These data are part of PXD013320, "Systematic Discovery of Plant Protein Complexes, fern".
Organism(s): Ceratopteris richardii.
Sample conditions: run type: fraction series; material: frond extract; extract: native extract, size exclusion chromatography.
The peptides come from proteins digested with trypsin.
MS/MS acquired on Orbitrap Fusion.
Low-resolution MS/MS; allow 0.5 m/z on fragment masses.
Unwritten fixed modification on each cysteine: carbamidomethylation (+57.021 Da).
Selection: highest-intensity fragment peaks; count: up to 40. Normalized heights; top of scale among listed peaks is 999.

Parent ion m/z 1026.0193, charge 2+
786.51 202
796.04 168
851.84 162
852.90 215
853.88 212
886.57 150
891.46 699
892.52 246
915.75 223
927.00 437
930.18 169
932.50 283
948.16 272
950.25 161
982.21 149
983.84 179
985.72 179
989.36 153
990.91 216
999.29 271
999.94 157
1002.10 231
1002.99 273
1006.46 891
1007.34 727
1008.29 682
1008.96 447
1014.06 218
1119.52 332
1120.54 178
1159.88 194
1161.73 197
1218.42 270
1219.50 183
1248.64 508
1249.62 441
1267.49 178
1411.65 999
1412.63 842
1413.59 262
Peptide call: LLVNSIYELDSNATDDLR (90%)
PTMs: none; Formula: C88H143N23O33; Monoisotopic mass: 2050.0219 Da; Error: +1.1 ppm; Bond coverage: 5 of 17; From protein: Glycosyltransferase (KP509_04G090700, A0A8T2UZE7); Protein positions: 218-235; Organism: Ceratopteris richardii; Measured neutral mass: 2050.024 Da; Residues the ladder does not order: L1-I6, S11-R18
Assignments: y12 = 1411.65, y9 = 1006.46, y12+i = 1412.63, y9+i = 1007.34, y8 = 891.46, y11 = 1248.64, y11+i = 1249.62, y10 = 1119.52, b8 = 932.50, y8+i = 892.52, b7-NH3 = 786.51, y10+i = 1120.54